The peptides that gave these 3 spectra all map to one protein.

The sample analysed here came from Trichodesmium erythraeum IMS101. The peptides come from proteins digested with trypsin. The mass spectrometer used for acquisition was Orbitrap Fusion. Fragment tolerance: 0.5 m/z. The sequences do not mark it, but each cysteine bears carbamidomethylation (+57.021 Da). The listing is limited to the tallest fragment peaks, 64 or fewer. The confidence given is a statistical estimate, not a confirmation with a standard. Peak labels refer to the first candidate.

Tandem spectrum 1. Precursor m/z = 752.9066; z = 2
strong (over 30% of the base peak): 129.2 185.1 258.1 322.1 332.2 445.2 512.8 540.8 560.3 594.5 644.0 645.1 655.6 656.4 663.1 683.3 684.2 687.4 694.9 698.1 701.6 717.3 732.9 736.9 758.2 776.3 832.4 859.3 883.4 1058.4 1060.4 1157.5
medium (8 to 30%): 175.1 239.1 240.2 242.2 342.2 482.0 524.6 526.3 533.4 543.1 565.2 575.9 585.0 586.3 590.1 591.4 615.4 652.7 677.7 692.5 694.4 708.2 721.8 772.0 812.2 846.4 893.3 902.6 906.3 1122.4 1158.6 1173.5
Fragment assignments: y3 +GQK at 332.2, y4 +I at 445.2, y5 +D at 560.3, b2 +KL at 242.2, b7 at 832.4, b9 +ID at 1060.4, b10 +I at 1173.5
Sequence: KLTM[Oxidation]DQVIDIGQK (confidence 99%)

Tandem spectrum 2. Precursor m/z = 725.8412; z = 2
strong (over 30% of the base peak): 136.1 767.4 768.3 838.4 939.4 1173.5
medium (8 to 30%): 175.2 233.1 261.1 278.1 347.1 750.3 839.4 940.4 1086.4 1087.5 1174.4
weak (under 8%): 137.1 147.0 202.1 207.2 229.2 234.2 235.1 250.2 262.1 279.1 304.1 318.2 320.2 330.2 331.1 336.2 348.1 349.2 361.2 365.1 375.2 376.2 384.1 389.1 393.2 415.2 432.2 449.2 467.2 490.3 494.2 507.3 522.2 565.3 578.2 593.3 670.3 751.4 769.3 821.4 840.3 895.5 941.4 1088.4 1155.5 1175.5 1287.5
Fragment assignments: y1 +R at 175.2, y3 +FA at 393.2, y4 +N at 507.3, y5 +Y at 670.3, y6 +P at 767.4, y6++ at 384.1, y7 +A at 838.4, y8 +T at 939.4, y9 +F at 1086.4, y10 +S at 1173.5, y11 +N at 1287.5, b2 +YN at 278.1, b3 +S at 365.1, y2-NH3 at 229.2, y3-H2O at 375.2, y4-NH3 at 490.3, y6-NH3 at 750.3, y7-NH3 at 821.4, y10-H2O at 1155.5, b2-NH3 at 261.1, b3-H2O at 347.1, b4-H2O at 494.2, a2 at 250.2, y6-NH3 isotope at 751.4, y6 isotope at 768.3, y7 isotope at 839.4, y8 isotope at 940.4, y9 isotope at 1087.5, y10 isotope at 1174.4
Sequence: YNSFTAPYNFAR (confidence 99%)

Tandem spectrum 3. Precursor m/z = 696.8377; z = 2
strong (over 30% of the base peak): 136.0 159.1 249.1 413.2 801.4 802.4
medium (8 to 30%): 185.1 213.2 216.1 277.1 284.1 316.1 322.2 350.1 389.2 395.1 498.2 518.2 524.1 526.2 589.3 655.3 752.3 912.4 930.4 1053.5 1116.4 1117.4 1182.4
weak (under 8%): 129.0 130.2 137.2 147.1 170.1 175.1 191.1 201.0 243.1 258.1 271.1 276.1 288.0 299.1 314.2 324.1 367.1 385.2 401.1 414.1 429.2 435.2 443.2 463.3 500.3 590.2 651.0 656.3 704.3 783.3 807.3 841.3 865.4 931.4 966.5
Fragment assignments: y1 +K at 147.1, y2 +E at 276.1, y3 +L at 389.2, y4 +E at 518.2, y5 +A at 589.3, y6 +D at 704.3, y7 +P at 801.4, y7++ at 401.1, y8 +E at 930.4, y9 +W at 1116.4, b2 +IY at 277.1, b3 +W at 463.3, y1-H2O at 129.0, y2-H2O at 258.1, y4-H2O at 500.3, y7-H2O at 783.3, y8-H2O at 912.4, a2 at 249.1, a3 at 435.2, imm. Y at 136.0, imm. W at 159.1, y5 isotope at 590.2, y7 isotope at 802.4, y8 isotope at 931.4
Sequence: IYWEPDAELEK (confidence 99%)

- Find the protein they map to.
  Gas vesicle synthesis GvpLGvpF (Tery_2339, Q112L5).

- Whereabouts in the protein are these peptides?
  IYWEPDAELEK (135-145), KLTMDQVIDIGQK (164-176), YNSFTAPYNFAR (250-261).

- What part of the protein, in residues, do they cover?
  36/266 residues (14%).